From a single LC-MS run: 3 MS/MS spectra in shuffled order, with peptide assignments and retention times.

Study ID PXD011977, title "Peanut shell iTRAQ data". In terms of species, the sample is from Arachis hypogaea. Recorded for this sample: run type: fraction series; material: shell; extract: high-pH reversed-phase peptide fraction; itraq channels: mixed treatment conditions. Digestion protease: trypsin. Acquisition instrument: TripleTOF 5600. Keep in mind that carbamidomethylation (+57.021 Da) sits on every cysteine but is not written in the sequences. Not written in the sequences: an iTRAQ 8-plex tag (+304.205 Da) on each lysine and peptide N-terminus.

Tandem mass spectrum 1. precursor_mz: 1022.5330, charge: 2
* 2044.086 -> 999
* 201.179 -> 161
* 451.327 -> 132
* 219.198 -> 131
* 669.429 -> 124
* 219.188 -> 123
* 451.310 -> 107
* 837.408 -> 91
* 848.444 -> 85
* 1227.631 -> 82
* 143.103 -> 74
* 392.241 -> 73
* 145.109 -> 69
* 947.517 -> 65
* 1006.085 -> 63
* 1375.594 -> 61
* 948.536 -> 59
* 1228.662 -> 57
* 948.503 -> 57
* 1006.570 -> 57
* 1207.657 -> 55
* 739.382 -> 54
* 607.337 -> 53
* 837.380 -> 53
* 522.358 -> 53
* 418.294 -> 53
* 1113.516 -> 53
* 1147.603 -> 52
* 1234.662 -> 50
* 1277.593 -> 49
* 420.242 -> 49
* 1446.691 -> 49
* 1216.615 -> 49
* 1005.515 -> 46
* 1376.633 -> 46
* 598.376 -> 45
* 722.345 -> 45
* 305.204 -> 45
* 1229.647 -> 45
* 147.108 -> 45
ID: SQSDN(deam)FEYVAFK
Estimated probability: 95%
Not ruled out: -
Identified fragments:
- 451.310: y1
- 598.376: y2
- 669.429: y3
- 1207.657: y7
- 392.241: b1
- 607.337: b3
- 722.345: b4
- 837.380: b5
- 1113.516: b7
- 1375.594: b9
- 1446.691: b10
Eluted at 25.8 min

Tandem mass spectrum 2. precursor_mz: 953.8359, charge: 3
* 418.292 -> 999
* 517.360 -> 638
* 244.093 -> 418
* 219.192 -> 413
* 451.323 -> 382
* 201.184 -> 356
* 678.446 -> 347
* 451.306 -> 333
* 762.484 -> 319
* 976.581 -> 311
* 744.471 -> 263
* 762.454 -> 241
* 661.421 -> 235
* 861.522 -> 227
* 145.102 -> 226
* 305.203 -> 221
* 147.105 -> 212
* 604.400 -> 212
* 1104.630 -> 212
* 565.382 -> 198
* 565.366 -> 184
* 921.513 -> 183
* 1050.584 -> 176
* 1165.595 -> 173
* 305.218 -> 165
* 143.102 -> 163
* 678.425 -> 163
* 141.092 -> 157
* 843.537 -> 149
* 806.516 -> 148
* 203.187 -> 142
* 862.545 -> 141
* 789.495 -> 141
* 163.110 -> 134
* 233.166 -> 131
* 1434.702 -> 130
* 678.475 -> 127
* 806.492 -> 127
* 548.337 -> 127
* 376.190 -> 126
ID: IVSGTVDQSDGAFLDEN(deam)QLNK
Estimated probability: 90%
Not ruled out: IVSGTVDQSDGAFLDENQ(deam)LNK (prob. 5%)
These differ only in where the modification sits.
Identified fragments under the best match:
- 451.323: y1
- 565.366: y2
- 678.446: y3
- 806.492: y4
- 921.513: y5
- 1050.584: y6
- 1165.595: y7
- 418.292: b1
- 517.360: b2
- 604.400: b3
- 661.421: b4
- 762.454: b5
- 861.522: b6
- 976.581: b7
- 1104.630: b8
- 548.337: y2-NH3
- 843.537: b6-H2O
- 244.093: int(DQ)
- 376.190: int(FLD)
Eluted at 29.4 min

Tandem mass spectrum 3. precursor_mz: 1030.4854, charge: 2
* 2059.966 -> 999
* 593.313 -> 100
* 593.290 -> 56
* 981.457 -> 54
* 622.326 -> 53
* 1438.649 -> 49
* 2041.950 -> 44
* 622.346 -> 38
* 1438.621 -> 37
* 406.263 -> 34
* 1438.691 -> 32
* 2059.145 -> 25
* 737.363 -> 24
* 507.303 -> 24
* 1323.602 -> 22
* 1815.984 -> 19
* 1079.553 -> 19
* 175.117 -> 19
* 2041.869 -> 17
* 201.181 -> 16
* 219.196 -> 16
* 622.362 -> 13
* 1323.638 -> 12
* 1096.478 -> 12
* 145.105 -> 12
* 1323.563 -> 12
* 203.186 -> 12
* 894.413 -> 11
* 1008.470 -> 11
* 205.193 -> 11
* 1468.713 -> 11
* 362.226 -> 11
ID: TTN(deam)DINDSWDSMISR
Estimated probability: 99%
Not ruled out: -
Identified fragments:
- 175.117: y1
- 593.313: y5
- 894.413: y7
- 981.457: y8
- 1096.478: y9
- 1323.602: y11
- 1438.621: y12
- 406.263: b1
- 507.303: b2
- 622.326: b3
- 737.363: b4
- 2059.966: parent
Eluted at 29.1 min